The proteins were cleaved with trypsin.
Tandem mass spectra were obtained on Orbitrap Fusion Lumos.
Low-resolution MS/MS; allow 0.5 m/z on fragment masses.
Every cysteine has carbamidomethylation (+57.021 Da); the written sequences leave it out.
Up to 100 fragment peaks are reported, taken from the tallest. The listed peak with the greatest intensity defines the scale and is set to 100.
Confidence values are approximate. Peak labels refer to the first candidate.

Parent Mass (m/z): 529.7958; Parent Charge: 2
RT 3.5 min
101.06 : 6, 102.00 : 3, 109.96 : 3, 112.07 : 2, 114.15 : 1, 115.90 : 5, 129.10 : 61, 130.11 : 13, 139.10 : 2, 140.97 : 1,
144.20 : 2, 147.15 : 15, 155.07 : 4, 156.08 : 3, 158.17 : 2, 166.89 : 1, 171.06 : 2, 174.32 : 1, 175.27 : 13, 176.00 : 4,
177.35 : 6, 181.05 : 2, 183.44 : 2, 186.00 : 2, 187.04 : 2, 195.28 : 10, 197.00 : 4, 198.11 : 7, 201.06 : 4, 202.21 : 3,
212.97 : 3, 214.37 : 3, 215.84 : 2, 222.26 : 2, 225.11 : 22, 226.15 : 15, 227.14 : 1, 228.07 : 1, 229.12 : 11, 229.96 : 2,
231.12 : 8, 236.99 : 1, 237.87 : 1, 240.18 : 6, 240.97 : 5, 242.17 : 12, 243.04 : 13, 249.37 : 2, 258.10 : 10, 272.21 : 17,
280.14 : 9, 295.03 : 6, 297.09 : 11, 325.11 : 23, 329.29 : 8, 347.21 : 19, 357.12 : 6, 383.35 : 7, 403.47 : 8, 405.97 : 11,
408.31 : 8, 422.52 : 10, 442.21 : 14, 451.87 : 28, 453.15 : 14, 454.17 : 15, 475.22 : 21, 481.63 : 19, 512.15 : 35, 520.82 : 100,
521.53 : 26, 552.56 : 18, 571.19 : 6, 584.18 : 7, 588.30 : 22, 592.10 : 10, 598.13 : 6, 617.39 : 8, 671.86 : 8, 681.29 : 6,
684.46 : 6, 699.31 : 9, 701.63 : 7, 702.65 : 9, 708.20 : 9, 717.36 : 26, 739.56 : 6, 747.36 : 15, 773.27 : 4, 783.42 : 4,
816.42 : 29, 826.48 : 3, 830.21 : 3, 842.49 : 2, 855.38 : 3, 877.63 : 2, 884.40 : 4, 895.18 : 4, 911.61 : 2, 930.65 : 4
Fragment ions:
ion	m/z
y1+ +K	147.15
y3+ +AE	347.21
y4+ +K	475.22
y5+ +L	588.30
y6+ +E	717.36
y7+ +V	816.42
b2+ +QN	243.04
b5+ +VEL	584.18
b7+ +KA	783.42
y1-H2O+	129.10
y2-H2O+	258.10
y6-H2O+	699.31
b2-H2O+	225.11
b3-NH3+	325.11
b4-H2O+	453.15
b4-NH3+	454.17
a1+	101.06
a8+	884.40
precursor-H2O++	520.82
Rank 1: QNVELKAEK 99%
Chemical formula: C45H79N13O16 | Calculated mass: 1057.5768 Da | Explained intensity: 44% | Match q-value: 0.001 | Measured neutral mass: 1057.577 Da